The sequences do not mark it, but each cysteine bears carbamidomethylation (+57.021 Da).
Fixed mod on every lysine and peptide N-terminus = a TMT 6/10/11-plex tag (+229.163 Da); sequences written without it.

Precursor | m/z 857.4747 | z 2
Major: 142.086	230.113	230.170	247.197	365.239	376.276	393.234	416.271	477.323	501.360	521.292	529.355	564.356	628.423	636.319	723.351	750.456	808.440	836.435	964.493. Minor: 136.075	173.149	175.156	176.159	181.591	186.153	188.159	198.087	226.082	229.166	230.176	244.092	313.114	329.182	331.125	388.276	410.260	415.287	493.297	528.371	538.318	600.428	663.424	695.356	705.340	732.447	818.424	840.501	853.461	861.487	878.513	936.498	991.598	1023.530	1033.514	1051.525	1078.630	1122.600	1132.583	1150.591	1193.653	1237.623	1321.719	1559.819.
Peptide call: YQDSLQSVSTK
Reliability: confident
PTMs: only the fixed ones
Mass error: -0.1 ppm
Cleavages seen: 10 of 10
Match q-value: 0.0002
Organism: Rattus norvegicus
Observed mass: 1712.935 Da
Order not fixed by the main ion series: none
Fragment assignments: immonium Y = 136.075 | tag ion = 230.170 | int. QDS-H2O = 313.114 | int. SLQ = 329.182 | int. QDS = 331.125 | a1 = 365.239 | y1 = 376.276 | b1 = 393.234 | y2 = 477.323 | a2 = 493.297 | b2 = 521.292 | y3 = 564.356 | b3 = 636.319 | y4 = 663.424 | a4 = 695.356 | b4-H2O = 705.340 | b4 = 723.351 | y5-H2O = 732.447 | y5 = 750.456 | a5 = 808.440 | b5-H2O = 818.424 | b5 = 836.435 | y6-NH3 = 861.487 | y6 = 878.513 | a6 = 936.498 | b6 = 964.493 | y7 = 991.598 | a7 = 1023.530 | b7-H2O = 1033.514 | b7 = 1051.525 | y8 = 1078.630 | a8 = 1122.600 | b8-H2O = 1132.583 | b8 = 1150.591 | y9 = 1193.653 | b9 = 1237.623 | y10 = 1321.719

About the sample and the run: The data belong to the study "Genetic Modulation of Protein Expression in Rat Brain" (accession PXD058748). The biological source of the sample is Rattus norvegicus. Sample details: material: whole brain. The digest was prepared with trypsin. Run on Orbitrap Fusion, fragmented with HCD.